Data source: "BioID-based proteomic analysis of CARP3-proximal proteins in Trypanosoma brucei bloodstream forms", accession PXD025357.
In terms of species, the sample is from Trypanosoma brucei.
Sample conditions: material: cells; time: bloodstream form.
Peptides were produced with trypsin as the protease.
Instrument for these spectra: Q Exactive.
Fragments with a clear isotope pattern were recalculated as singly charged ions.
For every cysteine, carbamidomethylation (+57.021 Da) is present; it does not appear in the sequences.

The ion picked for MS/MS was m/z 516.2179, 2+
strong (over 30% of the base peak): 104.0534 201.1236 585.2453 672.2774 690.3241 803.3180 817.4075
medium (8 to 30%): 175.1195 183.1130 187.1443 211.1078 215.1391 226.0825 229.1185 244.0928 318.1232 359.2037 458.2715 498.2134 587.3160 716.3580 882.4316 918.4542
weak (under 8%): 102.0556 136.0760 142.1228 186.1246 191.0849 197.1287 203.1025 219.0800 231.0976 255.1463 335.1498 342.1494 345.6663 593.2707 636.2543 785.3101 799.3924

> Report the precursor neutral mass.
Neutral mass: 1030.421 Da; formula: (m/z − 1.00728) × 2.

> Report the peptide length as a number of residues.
8 residues in total.

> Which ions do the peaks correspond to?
[(175.1195, "y1+ +R"), (335.1498, "y2+ +C"), (498.2134, "y3+ +Y"), (585.2453, "y4+ +S"), (672.2774, "y5+ +S"), (803.3180, "y6+ +M"), (229.1185, "b2+ +EV"), (318.1232, "y2-NH3+"), (785.3101, "y6-H2O+"), (211.1078, "b2-H2O+"), (342.1494, "b3-H2O+"), (102.0556, "a1+"), (201.1236, "a2+"), (191.0849, "int MS-CO"), (219.0800, "int MS"), (104.0534, "Imm-M"), (136.0760, "Imm-Y")]

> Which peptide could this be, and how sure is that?
EVMSSYCR (confidence 0.99)

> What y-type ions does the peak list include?
y1, y2, y3, y4, y5 and y6.

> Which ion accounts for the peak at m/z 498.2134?
m/z 498.2134 is identified as y3+, representing the last 3 residues (YCR), charge 1+.

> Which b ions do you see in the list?
b2.

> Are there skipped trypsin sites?
None present.